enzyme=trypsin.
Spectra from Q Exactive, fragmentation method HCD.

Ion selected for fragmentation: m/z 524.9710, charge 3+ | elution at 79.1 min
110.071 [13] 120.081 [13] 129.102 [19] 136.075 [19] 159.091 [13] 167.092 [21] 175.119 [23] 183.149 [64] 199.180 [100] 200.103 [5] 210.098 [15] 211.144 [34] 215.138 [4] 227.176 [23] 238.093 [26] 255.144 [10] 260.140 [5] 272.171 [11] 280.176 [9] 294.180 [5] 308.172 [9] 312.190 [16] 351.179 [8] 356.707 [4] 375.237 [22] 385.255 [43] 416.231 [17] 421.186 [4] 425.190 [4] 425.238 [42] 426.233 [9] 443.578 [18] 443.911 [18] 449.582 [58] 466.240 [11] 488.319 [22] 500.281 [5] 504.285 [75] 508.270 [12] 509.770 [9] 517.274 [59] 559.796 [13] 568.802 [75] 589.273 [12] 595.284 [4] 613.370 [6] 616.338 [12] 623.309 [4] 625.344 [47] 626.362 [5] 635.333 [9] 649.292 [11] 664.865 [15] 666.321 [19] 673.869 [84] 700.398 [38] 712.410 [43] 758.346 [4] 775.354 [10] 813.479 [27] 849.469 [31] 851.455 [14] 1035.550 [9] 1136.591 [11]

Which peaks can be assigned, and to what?
y1 +R at 175.119, y3 +SL at 375.237, y4 +I at 488.319, y6 +SH at 712.410, y6^2 at 356.707, y7 +H at 849.469, y7^2 at 425.238, y8 +W at 1035.550, y9 +T at 1136.591, y9^2 at 568.802, y10^2 +L at 625.344, y11^2 +P at 673.869, y11^3 at 449.582, b2 +LL at 227.176, y7-18^2 at 416.231, y8-17^2 at 509.770, y9-18^2 at 559.796, y10-18^2 at 616.338, y11-18^2 at 664.865, a2 at 199.180, LP-28 internal at 183.149, LP internal at 211.144, LT internal at 215.138, PLT-18 internal at 294.180, PLT internal at 312.190, PLTWH internal at 635.333, Imm-H at 110.071, Imm-W at 159.091

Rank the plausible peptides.
LLPLTWHSHISLR
Match probability: 99%
Competing matches: none